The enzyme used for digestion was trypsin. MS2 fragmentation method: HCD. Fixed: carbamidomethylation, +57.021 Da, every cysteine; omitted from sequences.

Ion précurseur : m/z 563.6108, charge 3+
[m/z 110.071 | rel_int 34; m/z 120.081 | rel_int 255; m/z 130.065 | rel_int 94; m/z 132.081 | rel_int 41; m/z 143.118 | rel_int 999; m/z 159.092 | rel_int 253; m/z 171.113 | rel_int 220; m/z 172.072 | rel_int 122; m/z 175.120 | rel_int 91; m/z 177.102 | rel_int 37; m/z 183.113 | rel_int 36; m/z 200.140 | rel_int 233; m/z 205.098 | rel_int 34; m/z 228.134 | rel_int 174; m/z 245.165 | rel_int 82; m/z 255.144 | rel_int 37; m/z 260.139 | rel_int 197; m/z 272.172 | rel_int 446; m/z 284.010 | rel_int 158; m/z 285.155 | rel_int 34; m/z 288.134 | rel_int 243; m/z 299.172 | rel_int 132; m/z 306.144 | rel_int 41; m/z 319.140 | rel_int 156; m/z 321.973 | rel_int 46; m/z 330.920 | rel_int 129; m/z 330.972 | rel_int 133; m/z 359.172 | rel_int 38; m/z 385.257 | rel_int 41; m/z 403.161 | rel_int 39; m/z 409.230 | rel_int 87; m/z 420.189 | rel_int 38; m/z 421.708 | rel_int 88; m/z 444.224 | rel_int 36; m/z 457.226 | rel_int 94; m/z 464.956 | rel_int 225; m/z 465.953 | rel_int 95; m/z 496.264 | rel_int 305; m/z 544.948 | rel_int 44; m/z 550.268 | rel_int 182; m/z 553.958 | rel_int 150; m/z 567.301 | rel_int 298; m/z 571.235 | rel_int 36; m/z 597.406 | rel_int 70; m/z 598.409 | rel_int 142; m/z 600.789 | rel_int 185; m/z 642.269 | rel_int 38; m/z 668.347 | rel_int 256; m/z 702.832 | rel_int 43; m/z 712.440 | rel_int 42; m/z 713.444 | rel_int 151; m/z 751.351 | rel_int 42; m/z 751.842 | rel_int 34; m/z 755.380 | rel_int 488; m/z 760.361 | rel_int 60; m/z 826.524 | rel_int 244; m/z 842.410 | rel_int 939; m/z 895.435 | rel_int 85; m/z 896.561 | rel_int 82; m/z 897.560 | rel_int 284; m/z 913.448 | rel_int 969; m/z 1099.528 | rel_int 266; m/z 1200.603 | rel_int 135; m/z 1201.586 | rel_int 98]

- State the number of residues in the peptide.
  A total of 16 residues.

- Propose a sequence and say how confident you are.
  GLNGFTWASSTASHPR
Certainty: high, 99%

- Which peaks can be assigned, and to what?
  110.071 imm(H)
120.081 imm(F)
143.118 a2
159.092 imm(W)
171.113 b2
172.072 int(NG)
175.120 y1
177.102 int(GF-CO)
200.140 int(LN-CO)
205.098 int(GF)
228.134 int(LN)
255.144 y2-NH3
260.139 int(TW-CO)
272.172 y2
285.155 b3
288.134 int(TW)
306.144 int(GFT)
319.140 int(NGF)
359.172 int(TWA)
409.230 y3
420.189 int(NGFT)
421.708 y8++
457.226 y9++
496.264 y4
550.268 y10++
567.301 y5
600.789 y11++
668.347 y6
702.832 y13++
751.351 y14-NH3++
755.380 y7
842.410 y8
895.435 y9-H2O
913.448 y9
1099.528 y10

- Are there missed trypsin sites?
  No missed cleavages.

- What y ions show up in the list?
  y1, y2, y3, y4, y5, y6, y7, y8, y9, y10, y11 and y13.